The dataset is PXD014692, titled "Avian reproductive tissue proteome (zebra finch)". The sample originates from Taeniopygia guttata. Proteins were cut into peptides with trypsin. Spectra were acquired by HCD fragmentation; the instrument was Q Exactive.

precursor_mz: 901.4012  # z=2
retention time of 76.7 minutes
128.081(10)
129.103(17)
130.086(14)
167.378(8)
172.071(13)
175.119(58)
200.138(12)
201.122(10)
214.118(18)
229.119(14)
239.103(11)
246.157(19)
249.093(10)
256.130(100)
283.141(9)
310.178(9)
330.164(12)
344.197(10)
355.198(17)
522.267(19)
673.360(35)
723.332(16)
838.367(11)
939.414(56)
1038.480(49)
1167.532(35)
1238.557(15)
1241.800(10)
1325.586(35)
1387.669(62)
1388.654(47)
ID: IDTM[Oxidation]SAEVTDSNPYSR
Assignment confidence: firm
Bonds covered: 11 of 15
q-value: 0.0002
Protein match: Ubiquitin-like modifier-activating enzyme 5 (UBA5, H0Z1Y9)
Species: Taeniopygia guttata
Neutral mass: 1800.788 Da
Order not shown by the fragments: I1-D2, S11-N12, P13-S15
Ion assignments: 175.119 -> y1 | 522.267 -> y4 | 723.332 -> y6 | 838.367 -> y7 | 939.414 -> y8 | 1038.480 -> y9 | 1167.532 -> y10 | 1238.557 -> y11 | 1325.586 -> y12 | 229.119 -> b2 | 330.164 -> b3 | 201.122 -> a2